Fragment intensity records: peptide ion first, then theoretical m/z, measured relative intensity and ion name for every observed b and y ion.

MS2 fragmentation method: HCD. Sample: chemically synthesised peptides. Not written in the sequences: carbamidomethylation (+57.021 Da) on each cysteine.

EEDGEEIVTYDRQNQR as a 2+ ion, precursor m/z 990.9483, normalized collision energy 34
175.12[140] y1 / 259.09[56] b2 / 303.18[38] y2 / 417.22[31] y3 / 431.14[67] b4 / 540.76[40] y8++ / 545.28[114] y4 / 560.18[65] b5 / 590.30[41] y9++ / 646.84[163] y10++
689.23[81] b6 / 701.38[201] y5 / 711.36[135] y11++ / 775.88[22] y12++ / 802.31[44] b7 / 804.39[999] y13++ / 861.91[132] y14++ / 926.43[106] y15++ / 1179.59[25] y9 / 1280.52[17] b11
1436.62[17] b12 / 1806.78[20] b15

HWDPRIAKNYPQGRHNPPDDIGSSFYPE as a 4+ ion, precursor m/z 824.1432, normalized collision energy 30
148.06[5] y1 / 245.11[999] y2 / 324.15[42] b2 / 408.18[99] y3 / 439.17[361] b3 / 641.33[14] b10++ / 657.67[20] b16+++ / 722.37[5] b18+++ / 753.88[6] b12++ / 760.71[31] b19+++
799.05[75] b20+++ / 836.75[38] b21+++ / 855.75[26] b22+++ / 860.44[7] b14++ / 884.77[33] b23+++ / 913.78[88] b24+++ / 928.97[7] b15++ / 952.47[38] y25+++ / 962.80[187] b25+++ / 986.00[77] b16++
1017.15[193] b26+++ / 1140.56[22] b19++ / 1198.08[20] b20++

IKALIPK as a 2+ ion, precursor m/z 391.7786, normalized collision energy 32
147.11[96] y1 / 242.19[49] b2 / 244.17[999] y2 / 313.22[67] b3 / 335.24[117] y6++ / 357.25[78] y3 / 426.31[249] b4 / 470.33[29] y4 / 539.39[25] b5 / 541.37[286] y5
669.47[151] y6

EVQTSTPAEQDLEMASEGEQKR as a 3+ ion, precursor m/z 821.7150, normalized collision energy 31
175.12[145] y1 / 229.12[56] b2 / 357.18[116] b3 / 431.27[39] y3 / 617.34[103] y5 / 746.38[49] y6 / 825.38[69] y14++ / 833.41[166] y7 / 860.89[93] y15++ / 904.45[132] y8
909.42[999] y16++ / 959.94[297] y17++ / 1003.46[198] y18++ / 1035.49[144] y9 / 1053.98[227] y19++ / 1164.53[119] y10 / 1277.62[73] y11 / 1392.64[66] y12 / 1520.70[47] y13